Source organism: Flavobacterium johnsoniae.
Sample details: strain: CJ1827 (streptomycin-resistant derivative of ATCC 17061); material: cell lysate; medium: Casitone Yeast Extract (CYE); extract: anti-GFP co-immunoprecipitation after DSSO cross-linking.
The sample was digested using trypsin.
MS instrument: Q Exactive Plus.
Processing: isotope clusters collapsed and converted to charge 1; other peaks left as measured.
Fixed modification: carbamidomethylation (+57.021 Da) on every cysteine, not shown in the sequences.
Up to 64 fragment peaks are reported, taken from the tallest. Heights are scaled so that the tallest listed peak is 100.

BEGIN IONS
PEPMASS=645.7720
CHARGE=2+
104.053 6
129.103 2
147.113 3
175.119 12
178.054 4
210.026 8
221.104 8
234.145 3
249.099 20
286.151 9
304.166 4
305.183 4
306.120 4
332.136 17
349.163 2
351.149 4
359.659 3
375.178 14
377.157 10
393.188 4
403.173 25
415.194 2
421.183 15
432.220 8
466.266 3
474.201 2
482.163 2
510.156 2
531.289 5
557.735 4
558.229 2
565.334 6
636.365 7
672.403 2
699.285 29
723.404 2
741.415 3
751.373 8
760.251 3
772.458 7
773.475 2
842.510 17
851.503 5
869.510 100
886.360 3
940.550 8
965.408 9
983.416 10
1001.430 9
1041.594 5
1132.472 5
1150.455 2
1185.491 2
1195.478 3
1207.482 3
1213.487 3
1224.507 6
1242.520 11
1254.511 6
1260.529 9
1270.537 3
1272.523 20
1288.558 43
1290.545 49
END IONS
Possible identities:
* SAMPEGYVQER, carrying an aluminium ion in place of three protons (+23.958 Da) at an undetermined site: 0.90
Protein's organism: Aequorea victoria | Precursor neutral mass: 1289.529 Da
Assigned peaks:
ion	m/z
imm M	104.053
y1	175.119
y2-H2O	286.151
y2	304.166
y3-NH3	415.194
y3	432.220
y4	531.289
y9-H2O++	557.735
y9-NH3++	558.229
y6	751.373
b7	760.251
y7-H2O	886.360
y8-H2O	983.416
y8	1001.430
y9	1132.472
y10-H2O	1185.491
prec	1290.545